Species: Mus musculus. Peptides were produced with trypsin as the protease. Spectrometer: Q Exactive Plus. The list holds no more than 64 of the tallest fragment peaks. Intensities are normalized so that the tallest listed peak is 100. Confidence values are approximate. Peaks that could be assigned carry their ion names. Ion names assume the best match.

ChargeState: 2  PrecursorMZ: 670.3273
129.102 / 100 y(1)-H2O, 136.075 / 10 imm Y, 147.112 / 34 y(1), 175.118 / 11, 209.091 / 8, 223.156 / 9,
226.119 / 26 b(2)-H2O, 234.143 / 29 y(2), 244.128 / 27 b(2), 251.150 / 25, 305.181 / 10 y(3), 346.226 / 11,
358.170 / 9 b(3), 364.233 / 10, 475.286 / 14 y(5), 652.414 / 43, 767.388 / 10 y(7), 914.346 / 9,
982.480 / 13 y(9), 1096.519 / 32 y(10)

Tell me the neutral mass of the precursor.
The calculation (m/z − 1.00728) × 2 returns 1338.640 Da.

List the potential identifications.
DKNTNYEGLASK (0.99)

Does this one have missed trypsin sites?
1, after K2.